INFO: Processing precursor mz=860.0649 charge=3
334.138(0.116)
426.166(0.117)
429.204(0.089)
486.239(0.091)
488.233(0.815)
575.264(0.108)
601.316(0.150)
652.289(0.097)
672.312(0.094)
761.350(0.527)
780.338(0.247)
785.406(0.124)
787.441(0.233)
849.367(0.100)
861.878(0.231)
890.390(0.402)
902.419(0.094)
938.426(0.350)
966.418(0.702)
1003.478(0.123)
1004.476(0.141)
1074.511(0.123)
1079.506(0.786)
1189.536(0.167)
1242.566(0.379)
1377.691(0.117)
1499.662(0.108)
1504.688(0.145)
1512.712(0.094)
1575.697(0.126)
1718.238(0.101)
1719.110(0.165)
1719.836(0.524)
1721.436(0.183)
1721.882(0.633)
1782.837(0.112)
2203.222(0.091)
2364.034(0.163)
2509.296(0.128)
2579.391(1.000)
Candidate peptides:
  FM(ox)PIM(ox)QWLYFDALEC(cam)LPEDK: confident, 99%
Elemental formula: C119H172N24O34S3
Matched intensity: 58%
Bond coverage: 12 of 19
Protein match: Ubiquitin-like modifier-activating enzyme 1 (Uba1, Q02053)
Protein's organism: Mus musculus
Observed mass: 2577.173 Da
Assignments:
334.138  int(FDA)
426.166  int(YFD)
486.239  int(PIM(ox)Q)
488.233  y4
575.264  int(IM(ox)QW)
601.316  y5
652.289  b5
672.312  int(PIM(ox)QW)
761.350  y6
780.338  b6
890.390  y7
902.419  b7-CH4SO
938.426  a7
966.418  b7
1003.478  y8
1004.476  y8 13C
1074.511  y9
1079.506  b8
1189.536  y10
1242.566  b9
1499.662  y12
1575.697  b12

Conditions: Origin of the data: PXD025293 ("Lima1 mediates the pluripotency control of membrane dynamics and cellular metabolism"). Organism: Mus musculus. Conditions of this sample: treatment: proximity-dependent biotinylation of Lima1 interactors; extract: anti-biotin antibody enrichment of biotinylated peptides. Proteolysis was carried out with trypsin. Data acquired on timsTOF Pro. Multiply charged fragments may be listed at their singly charged m/z, since the data were charge-deconvoluted.